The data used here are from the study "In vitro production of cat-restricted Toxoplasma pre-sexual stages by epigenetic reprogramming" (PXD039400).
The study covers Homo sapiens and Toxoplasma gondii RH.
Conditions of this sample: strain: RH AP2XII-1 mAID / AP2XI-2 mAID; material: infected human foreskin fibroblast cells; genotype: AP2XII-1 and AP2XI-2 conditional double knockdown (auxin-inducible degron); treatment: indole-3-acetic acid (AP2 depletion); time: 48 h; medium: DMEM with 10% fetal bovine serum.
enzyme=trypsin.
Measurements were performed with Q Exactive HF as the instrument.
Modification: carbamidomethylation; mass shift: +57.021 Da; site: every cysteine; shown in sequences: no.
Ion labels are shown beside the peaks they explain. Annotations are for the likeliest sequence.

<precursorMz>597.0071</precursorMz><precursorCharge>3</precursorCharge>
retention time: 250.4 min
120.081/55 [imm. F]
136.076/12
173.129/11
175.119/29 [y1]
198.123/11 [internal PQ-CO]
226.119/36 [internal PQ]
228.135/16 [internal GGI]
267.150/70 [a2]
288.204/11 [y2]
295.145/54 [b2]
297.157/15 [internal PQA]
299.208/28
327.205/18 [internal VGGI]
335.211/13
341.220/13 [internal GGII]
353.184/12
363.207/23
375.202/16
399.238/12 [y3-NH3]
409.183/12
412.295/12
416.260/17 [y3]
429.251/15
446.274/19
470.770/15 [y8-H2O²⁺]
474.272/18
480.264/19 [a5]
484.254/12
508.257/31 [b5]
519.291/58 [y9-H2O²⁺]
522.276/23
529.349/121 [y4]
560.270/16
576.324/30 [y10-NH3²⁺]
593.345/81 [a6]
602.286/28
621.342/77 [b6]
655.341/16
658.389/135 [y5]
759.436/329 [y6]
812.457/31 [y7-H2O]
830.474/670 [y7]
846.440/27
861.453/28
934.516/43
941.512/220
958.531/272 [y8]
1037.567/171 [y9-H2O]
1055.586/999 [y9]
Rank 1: FFVGGIIPQATELQIR (confidence 99%)
Modified residues: none; Chemical formula: C84H133N21O22; Error: +3.4 ppm; From protein: RNA binding motif-containing protein (BN1205_080800, B9Q1D4); Location: 111-126; Protein's organism: Toxoplasma gondii; Measured neutral mass: 1787.999 Da; Order taken from the database: V3-G5